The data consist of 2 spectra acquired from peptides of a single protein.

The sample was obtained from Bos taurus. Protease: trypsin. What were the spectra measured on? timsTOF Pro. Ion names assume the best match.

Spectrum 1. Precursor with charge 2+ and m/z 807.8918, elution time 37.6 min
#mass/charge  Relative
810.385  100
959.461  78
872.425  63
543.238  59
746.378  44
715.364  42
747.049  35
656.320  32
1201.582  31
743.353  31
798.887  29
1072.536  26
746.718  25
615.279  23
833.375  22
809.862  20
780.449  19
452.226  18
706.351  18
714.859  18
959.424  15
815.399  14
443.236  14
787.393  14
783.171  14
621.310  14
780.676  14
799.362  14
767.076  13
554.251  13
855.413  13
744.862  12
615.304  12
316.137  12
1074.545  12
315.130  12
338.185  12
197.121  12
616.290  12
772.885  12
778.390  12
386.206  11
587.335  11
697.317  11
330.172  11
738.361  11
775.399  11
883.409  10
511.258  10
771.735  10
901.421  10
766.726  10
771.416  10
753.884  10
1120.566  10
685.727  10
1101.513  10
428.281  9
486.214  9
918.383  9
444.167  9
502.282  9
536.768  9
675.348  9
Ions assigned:
ion	m/z
y2 +YR	338.185
y3 +N	452.226
y4 +Y	615.279
y6 +TV	815.399
y7 +G	872.425
y8 +S	959.461
y9 +L	1072.536
y9++	536.768
y10 +Q[Deamidated]	1201.582
y12++ +QV	714.859
b3 +GEQ	315.130
b5 +VQ[Deamidated]	543.238
b6 +L	656.320
b7 +S	743.353
b9 +GT	901.421
y5-NH3	697.317
y7-NH3	855.413
y12-NH3++	706.351
b9-H2O	883.409
a7	715.364
precursor-H2O++	798.887
internal EQVQ[Deamidated]	486.214
Best match: GEQVQ[Deamidated]LSGTVYNYR
Certainty: 99%

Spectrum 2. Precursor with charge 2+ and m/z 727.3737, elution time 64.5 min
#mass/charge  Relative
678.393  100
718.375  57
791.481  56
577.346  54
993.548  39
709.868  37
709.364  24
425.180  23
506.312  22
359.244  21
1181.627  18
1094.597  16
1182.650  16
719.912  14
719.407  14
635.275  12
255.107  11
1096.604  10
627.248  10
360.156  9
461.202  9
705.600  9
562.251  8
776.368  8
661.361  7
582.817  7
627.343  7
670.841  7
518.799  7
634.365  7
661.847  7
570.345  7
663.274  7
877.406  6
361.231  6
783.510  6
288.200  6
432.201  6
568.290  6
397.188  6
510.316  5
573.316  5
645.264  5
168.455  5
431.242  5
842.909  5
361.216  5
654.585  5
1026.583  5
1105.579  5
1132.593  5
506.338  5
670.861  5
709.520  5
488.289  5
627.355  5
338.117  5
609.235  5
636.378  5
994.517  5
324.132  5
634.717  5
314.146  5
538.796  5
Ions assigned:
ion	m/z
y2 +LR	288.200
y3 +A	359.244
y4 +F	506.312
y5 +A	577.346
y6 +T	678.393
y7 +L	791.481
y8 +W[Oxidation]	993.548
y9 +T	1094.597
y10 +S	1181.627
b5	360.156
b6 +T	461.202
b7 +W[Oxidation]	663.274
b8 +L	776.368
b9 +T	877.406
y6-NH3	661.361
y9-H2O++	538.796
y10-NH3++	582.817
y12-NH3++	661.847
b4-H2O	255.107
b7-H2O	645.264
precursor-H2O++	718.375
Best match: GGSASTW[Oxidation]LTAFALR
Certainty: 90%

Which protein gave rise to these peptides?
Complement component 5 (C5, A0A0F6QMJ3).